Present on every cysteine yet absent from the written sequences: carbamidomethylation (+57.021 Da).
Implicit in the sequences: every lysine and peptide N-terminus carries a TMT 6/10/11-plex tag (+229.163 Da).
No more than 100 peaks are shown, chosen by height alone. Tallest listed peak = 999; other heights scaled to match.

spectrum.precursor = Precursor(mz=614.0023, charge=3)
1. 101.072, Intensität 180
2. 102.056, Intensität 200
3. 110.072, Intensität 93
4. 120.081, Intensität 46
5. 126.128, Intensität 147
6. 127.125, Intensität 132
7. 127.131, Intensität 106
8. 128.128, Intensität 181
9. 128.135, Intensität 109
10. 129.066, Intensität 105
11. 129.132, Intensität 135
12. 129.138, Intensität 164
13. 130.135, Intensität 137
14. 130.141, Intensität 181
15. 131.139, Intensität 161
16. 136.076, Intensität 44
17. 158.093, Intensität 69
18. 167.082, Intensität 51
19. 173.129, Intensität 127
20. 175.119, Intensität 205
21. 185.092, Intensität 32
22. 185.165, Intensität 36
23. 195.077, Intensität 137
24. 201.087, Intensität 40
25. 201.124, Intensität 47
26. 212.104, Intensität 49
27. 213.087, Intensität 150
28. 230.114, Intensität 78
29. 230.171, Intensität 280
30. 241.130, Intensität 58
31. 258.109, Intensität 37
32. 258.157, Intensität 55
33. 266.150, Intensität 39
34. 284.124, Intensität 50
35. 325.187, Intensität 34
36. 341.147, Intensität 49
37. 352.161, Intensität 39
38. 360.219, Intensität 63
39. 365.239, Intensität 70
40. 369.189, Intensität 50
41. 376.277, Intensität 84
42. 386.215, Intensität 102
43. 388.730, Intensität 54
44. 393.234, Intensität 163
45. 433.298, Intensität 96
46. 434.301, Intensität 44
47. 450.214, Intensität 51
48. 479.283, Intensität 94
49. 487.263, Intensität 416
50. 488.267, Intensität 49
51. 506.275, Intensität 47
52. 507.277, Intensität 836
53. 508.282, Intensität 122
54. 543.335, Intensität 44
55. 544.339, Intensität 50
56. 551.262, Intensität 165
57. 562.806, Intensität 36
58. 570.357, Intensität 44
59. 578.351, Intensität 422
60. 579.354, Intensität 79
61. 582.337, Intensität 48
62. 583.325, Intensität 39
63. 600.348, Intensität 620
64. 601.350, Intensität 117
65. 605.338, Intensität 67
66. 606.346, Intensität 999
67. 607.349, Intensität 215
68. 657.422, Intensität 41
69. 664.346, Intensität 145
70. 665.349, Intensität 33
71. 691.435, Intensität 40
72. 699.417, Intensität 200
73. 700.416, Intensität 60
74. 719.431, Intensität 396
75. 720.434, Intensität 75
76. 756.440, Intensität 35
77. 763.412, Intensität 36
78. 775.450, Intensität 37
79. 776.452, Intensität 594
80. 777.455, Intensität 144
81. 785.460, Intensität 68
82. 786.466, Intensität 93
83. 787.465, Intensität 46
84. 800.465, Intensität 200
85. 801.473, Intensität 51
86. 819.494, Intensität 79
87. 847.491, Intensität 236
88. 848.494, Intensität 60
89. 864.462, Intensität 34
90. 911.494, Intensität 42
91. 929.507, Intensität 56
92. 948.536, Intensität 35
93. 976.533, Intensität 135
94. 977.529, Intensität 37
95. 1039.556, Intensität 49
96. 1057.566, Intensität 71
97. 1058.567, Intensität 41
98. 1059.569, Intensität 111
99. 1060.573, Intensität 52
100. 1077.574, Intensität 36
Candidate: YNVLGAETVLTQM[Oxidation]R (99%)
Calculated monoisotopic mass: 1838.9763 Da
Explained intensity: 84%
Protein: Heterogeneous nuclear ribonucleoprotein U-like protein 2 (Hnrnpul2, Q00PI9)
Order not shown by the fragments: Q12-M13
Peak annotations:
101.072 → Imm-Q
102.056 → Imm-E
126.128 → reporter ion
127.125 → reporter ion
127.131 → reporter ion
128.128 → reporter ion
128.135 → reporter ion
129.066 → internal GA
129.132 → reporter ion
129.138 → reporter ion
130.135 → reporter ion
130.141 → reporter ion
131.139 → reporter ion
136.076 → Imm-Y
158.093 → y1-NH3
173.129 → internal TV-CO
175.119 → y1
201.087 → internal AE
201.124 → internal TV
212.104 → internal TQ-H2O
230.114 → internal TQ
230.171 → tag ion
258.109 → internal GAE
258.157 → y2-CH4SO
365.239 → a1
386.215 → y3-CH4SO
393.234 → b1
450.214 → y3
479.283 → a2
487.263 → y4-CH4SO
488.267 → y4-CH4SO isotope
507.277 → b2
508.282 → b2 isotope
551.262 → y4
578.351 → a3
579.354 → a3 isotope
600.348 → y5-CH4SO
601.350 → y5-CH4SO isotope
606.346 → b3
607.349 → b3 isotope
664.346 → y5
665.349 → y5 isotope
691.435 → a4
699.417 → y6-CH4SO
700.416 → y6-CH4SO isotope
719.431 → b4
720.434 → b4 isotope
763.412 → y6
776.452 → b5
777.455 → b5 isotope
800.465 → y7-CH4SO
801.473 → y7-CH4SO isotope
819.494 → a6
847.491 → b6
848.494 → b6 isotope
864.462 → y7
929.507 → y8-CH4SO
948.536 → a7
976.533 → b7
977.529 → b7 isotope
1057.566 → y10-CH4SO
1058.567 → y10-CH4SO isotope
1059.569 → b8-H2O
1060.573 → b8-H2O isotope
1077.574 → b8

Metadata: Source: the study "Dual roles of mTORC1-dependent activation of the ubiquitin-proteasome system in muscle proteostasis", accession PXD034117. Sample from Mus musculus. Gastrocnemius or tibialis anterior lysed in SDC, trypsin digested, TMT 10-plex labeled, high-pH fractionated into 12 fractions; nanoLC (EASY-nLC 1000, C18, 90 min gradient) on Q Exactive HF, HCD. The sample: material: skeletal muscle. The digestion used trypsin. Acquisition was done on Q Exactive HF.